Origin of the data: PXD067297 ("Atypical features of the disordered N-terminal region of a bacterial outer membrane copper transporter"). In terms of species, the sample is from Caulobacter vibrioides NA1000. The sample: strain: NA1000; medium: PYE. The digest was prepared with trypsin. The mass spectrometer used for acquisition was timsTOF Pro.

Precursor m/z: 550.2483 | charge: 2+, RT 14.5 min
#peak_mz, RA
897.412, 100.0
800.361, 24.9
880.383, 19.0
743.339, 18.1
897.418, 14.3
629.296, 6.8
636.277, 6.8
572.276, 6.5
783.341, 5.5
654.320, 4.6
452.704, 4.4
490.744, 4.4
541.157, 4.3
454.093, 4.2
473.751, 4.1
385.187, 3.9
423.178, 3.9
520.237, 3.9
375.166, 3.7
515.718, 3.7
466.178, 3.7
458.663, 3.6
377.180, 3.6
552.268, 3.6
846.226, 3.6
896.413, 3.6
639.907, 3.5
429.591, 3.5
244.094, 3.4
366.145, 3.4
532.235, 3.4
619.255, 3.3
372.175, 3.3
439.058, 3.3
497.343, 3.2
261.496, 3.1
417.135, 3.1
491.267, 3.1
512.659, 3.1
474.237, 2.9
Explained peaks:
372.175 → y7^2
572.276 → y5
629.296 → y6
743.339 → y7
783.341 → y8-17
800.361 → y8
880.383 → y9-17
897.418 → y9
Match: AMPGNGGNRPE
Probability correct: 99%
PTMs: none
Theoretical neutral mass: 1098.4876 Da
Share of listed intensity explained: 31%
Cleavages seen: 5 of 10
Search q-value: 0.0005
From protein: tRNA-specific 2-thiouridylase MnmA (mnmA, P58074)
Position in protein: 140-150
Taxon: Caulobacter vibrioides